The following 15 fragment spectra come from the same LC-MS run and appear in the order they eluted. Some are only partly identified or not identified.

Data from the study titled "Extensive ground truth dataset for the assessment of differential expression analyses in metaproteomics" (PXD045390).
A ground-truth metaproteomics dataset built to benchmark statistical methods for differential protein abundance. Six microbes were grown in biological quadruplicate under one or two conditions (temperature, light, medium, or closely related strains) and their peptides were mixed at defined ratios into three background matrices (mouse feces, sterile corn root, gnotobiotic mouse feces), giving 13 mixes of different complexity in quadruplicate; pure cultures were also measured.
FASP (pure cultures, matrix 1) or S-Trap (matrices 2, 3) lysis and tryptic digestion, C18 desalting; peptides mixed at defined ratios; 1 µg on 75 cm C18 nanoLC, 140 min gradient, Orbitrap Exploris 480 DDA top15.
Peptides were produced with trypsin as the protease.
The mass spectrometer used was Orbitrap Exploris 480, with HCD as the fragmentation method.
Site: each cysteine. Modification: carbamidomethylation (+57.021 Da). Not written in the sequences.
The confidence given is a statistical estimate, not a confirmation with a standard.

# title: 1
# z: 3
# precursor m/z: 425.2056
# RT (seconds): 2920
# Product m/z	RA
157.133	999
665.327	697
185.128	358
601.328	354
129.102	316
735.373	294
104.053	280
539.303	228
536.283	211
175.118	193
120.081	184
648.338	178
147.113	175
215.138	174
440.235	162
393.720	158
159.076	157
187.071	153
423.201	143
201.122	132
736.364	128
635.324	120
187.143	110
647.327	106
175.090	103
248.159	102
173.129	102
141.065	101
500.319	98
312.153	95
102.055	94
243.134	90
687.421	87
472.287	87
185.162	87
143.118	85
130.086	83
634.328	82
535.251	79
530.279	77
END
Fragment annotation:
- imm. E, 102.06
- imm. M, 104.05
- a2, 175.09
- y1, 175.12
- y5, 635.32
Proposed peptide: MAEIGHAELM[Oxidation]R
Probability correct: 0.55
Alternatives: something else (0.45)

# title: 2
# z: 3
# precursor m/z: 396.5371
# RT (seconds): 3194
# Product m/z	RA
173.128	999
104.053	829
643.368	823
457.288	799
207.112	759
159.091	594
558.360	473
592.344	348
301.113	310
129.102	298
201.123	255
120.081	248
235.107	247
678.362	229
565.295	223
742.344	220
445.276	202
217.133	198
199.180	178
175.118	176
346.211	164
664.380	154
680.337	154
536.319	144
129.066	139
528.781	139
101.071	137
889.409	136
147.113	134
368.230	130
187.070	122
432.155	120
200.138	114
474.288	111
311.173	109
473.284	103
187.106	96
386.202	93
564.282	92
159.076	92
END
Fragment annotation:
- imm. M, 104.05
- y1-H2O, 129.10
- y1, 147.11
- imm. W, 159.09
- int GEN, 301.11
- b4, 432.16
- y4, 457.29
- y9++, 528.78
- y5, 643.37
Proposed peptide: MGENIWGRPK
Probability correct: 0.99
Molecular formula: C52H82N16O14S
Precursor mass error: -1.9 ppm
Intensity explained: 37%
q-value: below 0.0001
Stretches of unproven order: G2-N4, G7-P9

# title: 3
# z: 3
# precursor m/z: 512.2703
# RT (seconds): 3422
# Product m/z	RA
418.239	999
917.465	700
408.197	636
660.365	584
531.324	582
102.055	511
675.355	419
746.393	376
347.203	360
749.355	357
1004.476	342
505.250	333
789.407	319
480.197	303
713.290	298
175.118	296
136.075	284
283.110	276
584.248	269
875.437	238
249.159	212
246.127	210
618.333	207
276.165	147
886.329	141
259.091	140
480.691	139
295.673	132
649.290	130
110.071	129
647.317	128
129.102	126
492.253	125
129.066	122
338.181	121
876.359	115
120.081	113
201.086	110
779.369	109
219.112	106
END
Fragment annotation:
- imm. E, 102.06
- imm. H, 110.07
- int GA, 129.07
- y1, 175.12
- int AE, 201.09
- int EE, 259.09
- y2, 276.17
- b7++, 338.18
- y3, 347.20
- b4, 408.20
- y4, 418.24
- b5, 505.25
- y5, 531.32
- b6, 618.33
- y6, 660.37
- b7, 675.36
- b8, 746.39
- y7, 789.41
- b9, 875.44
- y9, 917.47
- b10, 1004.48
Proposed peptide: VHGNPLGAEEIAATR
Probability correct: 0.99
Molecular formula: C65H107N21O22
Precursor mass error: -0.6 ppm
Intensity explained: 68%
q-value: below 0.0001
Stretches of unproven order: V1-N4

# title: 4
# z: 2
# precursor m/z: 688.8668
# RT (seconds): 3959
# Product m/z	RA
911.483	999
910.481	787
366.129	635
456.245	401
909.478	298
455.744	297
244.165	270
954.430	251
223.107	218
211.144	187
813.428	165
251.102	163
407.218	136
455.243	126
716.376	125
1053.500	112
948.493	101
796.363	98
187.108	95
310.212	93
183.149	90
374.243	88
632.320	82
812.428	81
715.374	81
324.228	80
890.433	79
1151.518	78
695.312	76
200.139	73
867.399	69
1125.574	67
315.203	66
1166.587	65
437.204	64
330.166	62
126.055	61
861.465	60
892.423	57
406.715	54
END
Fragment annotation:
- a2, 183.15
- b2, 211.14
- b3, 324.23
- y13++, 632.32
- y7, 695.31
- y8, 796.36
- y9, 867.40
- y10-CH4SO, 890.43
- y10, 954.43
- y11, 1053.50
- y12, 1166.59
Proposed peptide: IPLVSATGSTAM[Oxidation]GR
Probability correct: 0.99
Molecular formula: C57H101N17O20S
Precursor mass error: +4.4 ppm
Intensity explained: 17%
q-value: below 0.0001
Stretches of unproven order: G8-R14
Looks chimeric with: SYDVPPPGGESLR, charge 2, m/z 687.34; its peaks: b2 251.10, b3 366.13, y7 715.37, y8 812.43, y9 909.48

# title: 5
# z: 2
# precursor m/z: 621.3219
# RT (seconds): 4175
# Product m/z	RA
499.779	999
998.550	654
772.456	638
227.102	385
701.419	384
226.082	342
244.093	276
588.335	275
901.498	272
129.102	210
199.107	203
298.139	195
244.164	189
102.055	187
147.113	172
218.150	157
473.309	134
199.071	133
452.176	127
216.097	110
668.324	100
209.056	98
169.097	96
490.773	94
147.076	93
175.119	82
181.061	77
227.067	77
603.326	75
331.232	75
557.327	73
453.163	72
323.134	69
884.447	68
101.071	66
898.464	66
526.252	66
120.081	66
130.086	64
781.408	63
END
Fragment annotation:
- a1, 102.06
- y1-H2O, 129.10
- y1-NH3, 130.09
- y1, 147.11
- int PE-CO, 199.11
- a2, 216.10
- y2, 218.15
- b2-H2O, 226.08
- b2-NH3, 227.07
- int PE, 227.10
- b2, 244.09
- int PEA, 298.14
- b3-H2O, 323.13
- y3, 331.23
- b4-H2O, 452.18
- b4-NH3, 453.16
- y5, 473.31
- y10-H2O++, 490.77
- y10++, 499.78
- int PEALD, 526.25
- y6, 588.34
- y7, 701.42
- y8, 772.46
- y9, 901.50
- y10, 998.55
Proposed peptide: ENPEALDAALAK
Probability correct: 0.99
Molecular formula: C53H88N14O20
Precursor mass error: -0.6 ppm
Intensity explained: 82%
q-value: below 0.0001
Stretches of unproven order: E1-N2

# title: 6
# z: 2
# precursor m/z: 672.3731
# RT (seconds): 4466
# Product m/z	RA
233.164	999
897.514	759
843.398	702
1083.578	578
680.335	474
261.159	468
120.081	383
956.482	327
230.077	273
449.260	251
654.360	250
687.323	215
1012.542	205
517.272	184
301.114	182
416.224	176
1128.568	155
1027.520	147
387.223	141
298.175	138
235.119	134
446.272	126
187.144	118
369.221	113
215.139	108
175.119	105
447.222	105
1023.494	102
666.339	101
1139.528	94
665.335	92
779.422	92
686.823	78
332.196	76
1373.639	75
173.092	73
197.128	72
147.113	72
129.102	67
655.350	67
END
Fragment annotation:
- imm. F, 120.08
- y1-H2O, 129.10
- y1, 147.11
- a2, 233.16
- b2, 261.16
- b3, 332.20
- b4, 447.22
- y9++, 449.26
- y9, 897.51
- y10, 1012.54
- y11, 1083.58
Proposed peptide: FIADPQAQAAALK
Probability correct: 0.90
Molecular formula: C61H98N16O18
Precursor mass error: +5.3 ppm
Intensity explained: 45%
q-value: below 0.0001
Stretches of unproven order: F1-I2, P5-L12
Looks chimeric with: LTTALYYTPSGR, charge 2, m/z 671.85; its peaks: y1 175.12, b2 215.14, b4 387.22, y4 416.22, y5 517.27, y6 680.34, y7 843.40, y8 956.48, y9 1027.52, y10 1128.57

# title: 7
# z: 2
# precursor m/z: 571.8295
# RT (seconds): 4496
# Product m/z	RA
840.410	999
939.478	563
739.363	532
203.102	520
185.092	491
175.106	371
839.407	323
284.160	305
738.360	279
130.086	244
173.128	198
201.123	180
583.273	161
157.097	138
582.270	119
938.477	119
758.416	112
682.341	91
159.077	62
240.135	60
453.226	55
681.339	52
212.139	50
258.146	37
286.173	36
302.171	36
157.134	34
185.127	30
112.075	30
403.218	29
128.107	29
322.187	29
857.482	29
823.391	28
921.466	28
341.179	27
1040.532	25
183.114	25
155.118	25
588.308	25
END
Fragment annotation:
- a2, 157.13
- b2, 185.13
- b3, 286.17
- y5, 588.31
- y7, 758.42
- y8, 857.48
Proposed peptide: ALTVGLEAVNR
Probability correct: 0.90
Molecular formula: C49H87N15O16
Precursor mass error: -0.9 ppm
Intensity explained: 4%
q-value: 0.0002
Stretches of unproven order: A1-L2, G5-L6, E7-R11

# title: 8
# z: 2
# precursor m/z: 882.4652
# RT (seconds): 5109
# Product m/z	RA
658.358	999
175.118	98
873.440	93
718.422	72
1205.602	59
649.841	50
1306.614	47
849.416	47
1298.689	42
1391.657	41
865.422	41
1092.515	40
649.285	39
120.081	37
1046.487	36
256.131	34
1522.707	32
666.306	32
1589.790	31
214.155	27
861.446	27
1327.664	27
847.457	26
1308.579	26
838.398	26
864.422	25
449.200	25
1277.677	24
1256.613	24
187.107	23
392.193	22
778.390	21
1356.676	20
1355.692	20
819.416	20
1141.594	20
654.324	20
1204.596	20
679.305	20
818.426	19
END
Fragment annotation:
- imm. F, 120.08
- y1, 175.12
- b2, 187.11
- y3-NH3, 392.19
- b4, 449.20
- y11-NH3++, 649.84
- y11++, 658.36
- y6, 718.42
- y7, 847.46
- b9, 1046.49
- b11, 1256.61
- y11-NH3, 1298.69
- b12, 1355.69
- b14, 1589.79
Proposed peptide: VSFDPNTREPIVSFR
Probability correct: 0.90
Molecular formula: C79H122N22O24
Precursor mass error: +8.8 ppm
Intensity explained: 64%
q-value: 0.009
Stretches of unproven order: V1-S2, F3-D4, P5-R8, P10-I11, S13-F14

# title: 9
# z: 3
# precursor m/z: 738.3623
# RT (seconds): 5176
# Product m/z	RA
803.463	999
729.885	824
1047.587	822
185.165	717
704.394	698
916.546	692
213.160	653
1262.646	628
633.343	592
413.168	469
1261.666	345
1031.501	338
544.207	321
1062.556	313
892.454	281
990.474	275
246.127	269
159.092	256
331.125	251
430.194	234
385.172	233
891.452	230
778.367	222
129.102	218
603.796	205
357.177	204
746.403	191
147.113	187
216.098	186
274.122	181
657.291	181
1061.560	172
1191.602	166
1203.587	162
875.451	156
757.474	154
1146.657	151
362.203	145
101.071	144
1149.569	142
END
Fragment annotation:
- a2, 101.07
- y1-H2O, 129.10
- y1, 147.11
- imm. W, 159.09
- b4, 357.18
- b12-NH3++, 603.80
- y7, 746.40
- y8, 875.45
- y9, 990.47
Proposed peptide: AGLDPEKAPASWDEITANAEK
Probability correct: 0.90
Molecular formula: C96H149N25O35
Precursor mass error: +0.1 ppm
Intensity explained: 13%
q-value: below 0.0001
Stretches of unproven order: A1-D4, P5-W12, I15-E20

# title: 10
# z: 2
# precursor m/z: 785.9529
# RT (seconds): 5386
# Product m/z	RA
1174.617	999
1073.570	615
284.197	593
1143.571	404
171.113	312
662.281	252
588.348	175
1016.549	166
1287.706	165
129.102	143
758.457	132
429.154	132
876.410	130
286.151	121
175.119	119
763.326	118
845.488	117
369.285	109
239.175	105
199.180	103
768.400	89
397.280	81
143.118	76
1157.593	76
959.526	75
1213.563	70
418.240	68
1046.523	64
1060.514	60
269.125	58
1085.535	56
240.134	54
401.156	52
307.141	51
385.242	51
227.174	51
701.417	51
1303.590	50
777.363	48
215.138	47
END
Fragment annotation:
- a2, 143.12
- b2, 171.11
- y1, 175.12
- int LI-CO, 199.18
- int IT, 215.14
- int LI, 227.17
- b3, 284.20
- a4, 369.29
- int LITG, 385.24
- b4, 397.28
- y4, 418.24
- y6, 588.35
- y8, 758.46
- y9, 845.49
- y10, 959.53
- y11, 1016.55
- y12, 1073.57
- y13-NH3, 1157.59
- y13, 1174.62
- y14, 1287.71
Proposed peptide: VALITGGNSGIGLATAR
Probability correct: 0.99
Molecular formula: C67H119N21O22
Precursor mass error: +4.7 ppm
Intensity explained: 66%
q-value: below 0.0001
Stretches of unproven order: V1-A2, G10-I11, G12-L13, A14-A16

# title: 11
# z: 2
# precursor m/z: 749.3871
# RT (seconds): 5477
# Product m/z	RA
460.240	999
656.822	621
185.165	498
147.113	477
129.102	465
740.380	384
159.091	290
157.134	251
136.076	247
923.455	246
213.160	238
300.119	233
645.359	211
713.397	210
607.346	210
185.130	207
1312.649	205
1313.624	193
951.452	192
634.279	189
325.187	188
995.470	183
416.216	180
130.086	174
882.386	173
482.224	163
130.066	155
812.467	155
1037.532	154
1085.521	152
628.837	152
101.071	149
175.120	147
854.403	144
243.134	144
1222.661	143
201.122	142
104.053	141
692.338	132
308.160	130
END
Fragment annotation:
- a1, 101.07
- imm. M, 104.05
- y1-H2O, 129.10
- y1-NH3, 130.09
- y1, 147.11
- y5, 607.35
- precursor-H2O++, 740.38
- y12, 1222.66
Proposed peptide: QM[Oxidation]TGGSTLVAFELK
Probability correct: 0.60
Alternatives: something else (0.40)

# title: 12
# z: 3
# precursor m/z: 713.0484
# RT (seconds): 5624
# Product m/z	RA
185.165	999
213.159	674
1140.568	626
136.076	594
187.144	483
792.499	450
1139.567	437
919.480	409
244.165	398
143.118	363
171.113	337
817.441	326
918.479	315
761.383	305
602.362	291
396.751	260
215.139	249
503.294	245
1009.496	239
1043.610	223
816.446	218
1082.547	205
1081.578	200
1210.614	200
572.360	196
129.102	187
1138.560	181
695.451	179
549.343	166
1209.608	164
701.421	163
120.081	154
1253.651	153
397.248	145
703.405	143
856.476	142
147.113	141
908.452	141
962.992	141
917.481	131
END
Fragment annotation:
- imm. F, 120.08
- y1-H2O, 129.10
- imm. Y, 136.08
- y1, 147.11
- a2, 185.17
- b2, 213.16
- y2, 244.17
- y8++, 396.75
- y4-NH3, 397.25
- int PPAIAV, 549.34
- y7, 695.45
- y8, 792.50
- y17++, 962.99
Proposed peptide: LVDFSNKYYNTPPAIAVPK
Probability correct: 0.90
Molecular formula: C101H153N23O28
Precursor mass error: -1.0 ppm
Intensity explained: 39%
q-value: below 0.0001
Stretches of unproven order: L1-V2, D3-T11, P13-V17
Looks chimeric with: TITVTFPADYPAK, charge 2, m/z 712.38; its peaks: b2 215.14, y7 761.38, y8 908.45, y9 1009.50, y11 1209.61

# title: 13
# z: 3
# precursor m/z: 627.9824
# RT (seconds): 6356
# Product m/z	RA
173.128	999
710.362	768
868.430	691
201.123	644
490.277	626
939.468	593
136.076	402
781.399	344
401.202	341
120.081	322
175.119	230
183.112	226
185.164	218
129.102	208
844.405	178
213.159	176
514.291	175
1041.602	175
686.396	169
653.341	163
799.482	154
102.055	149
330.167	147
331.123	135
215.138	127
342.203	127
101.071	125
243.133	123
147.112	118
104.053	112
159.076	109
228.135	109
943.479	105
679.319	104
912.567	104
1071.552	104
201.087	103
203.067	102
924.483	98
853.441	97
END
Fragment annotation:
- imm. Q, 101.07
- imm. E, 102.06
- imm. F, 120.08
- imm. Y, 136.08
- int AS, 159.08
- a2, 173.13
- y1, 175.12
- b2-H2O, 183.11
- int EA, 201.09
- b2, 201.12
- int SD, 203.07
- int IE-CO, 215.14
- int QV, 228.14
- int IE, 243.13
- b3, 330.17
- int SDQ, 331.12
- b4, 401.20
- y4, 490.28
- b5, 514.29
- y5, 653.34
- y6, 710.36
- y7, 781.40
- b8, 844.41
- y8, 868.43
- y9, 939.47
- b9, 943.48
Proposed peptide: SIEAISDQVASAGYPFAR
Probability correct: 0.99
Molecular formula: C83H128N22O28
Precursor mass error: -0.8 ppm
Intensity explained: 80%
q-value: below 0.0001
Stretches of unproven order: S1-I2, S6-Q8, P15-A17

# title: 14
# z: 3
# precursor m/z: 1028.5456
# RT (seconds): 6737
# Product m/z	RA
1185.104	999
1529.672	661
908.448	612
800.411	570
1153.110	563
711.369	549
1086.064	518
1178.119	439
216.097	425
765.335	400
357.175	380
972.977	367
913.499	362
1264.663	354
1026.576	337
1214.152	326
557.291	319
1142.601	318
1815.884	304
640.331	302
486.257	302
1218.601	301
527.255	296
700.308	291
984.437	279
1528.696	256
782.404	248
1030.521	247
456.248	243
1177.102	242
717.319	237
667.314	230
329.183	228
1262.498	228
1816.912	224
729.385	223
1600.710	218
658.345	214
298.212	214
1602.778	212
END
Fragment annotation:
- int AIL, 298.21
- b5, 486.26
- b6, 557.29
- b7-H2O, 640.33
- b7, 658.35
- y5, 667.31
- b8-H2O, 711.37
- b8, 729.39
- b9-H2O, 782.40
- b9, 800.41
- y17++, 908.45
- b10, 913.50
- y18++, 972.98
- b11, 1026.58
- y20++, 1086.06
- y21++, 1142.60
- y22++, 1178.12
- y15-NH3, 1602.78
- y17, 1815.88
Proposed peptide: AAITEATAAILIEPVQGEGGVRPATPEFM[Oxidation]K
Probability correct: 0.90
Molecular formula: C136H223N35O44S
Precursor mass error: +4.6 ppm
Intensity explained: 47%
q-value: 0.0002
Stretches of unproven order: A1-E5, P14-T25, P26-K30

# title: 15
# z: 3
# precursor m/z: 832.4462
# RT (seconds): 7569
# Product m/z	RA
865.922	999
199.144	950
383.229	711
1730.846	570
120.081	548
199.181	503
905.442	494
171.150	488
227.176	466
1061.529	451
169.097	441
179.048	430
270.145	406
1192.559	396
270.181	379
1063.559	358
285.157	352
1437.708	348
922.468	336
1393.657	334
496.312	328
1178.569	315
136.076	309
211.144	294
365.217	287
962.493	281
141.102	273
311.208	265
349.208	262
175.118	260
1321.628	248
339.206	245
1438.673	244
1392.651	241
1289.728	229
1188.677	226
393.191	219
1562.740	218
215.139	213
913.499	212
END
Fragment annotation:
- imm. F, 120.08
- int AP-CO, 141.10
- int AP, 169.10
- a2, 171.15
- y1, 175.12
- b2, 199.14
- int LL-CO, 199.18
- int LP, 211.14
- int TL, 215.14
- int LL, 227.18
- int PAT, 270.15
- b3, 270.18
- int VAPA, 339.21
- int PATL, 383.23
- y3, 393.19
- int PATLL, 496.31
- y16++, 865.92
- y7, 905.44
- y17++, 922.47
- y9, 1061.53
- y10, 1192.56
- y11, 1321.63
- y12, 1392.65
- y12 isotope, 1393.66
- y14, 1562.74
- y16, 1730.85
Proposed peptide: VVAPATLLPAGIAEMGVEVFHSMR
Probability correct: 0.99
Molecular formula: C112H183N29O31S2
Precursor mass error: +3.7 ppm
Intensity explained: 73%
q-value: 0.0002
Organism: Rhizobium johnstonii
Stretches of unproven order: P4-L7, P9-A10, G11-I12, G16-V17, E18-H21, S22-M23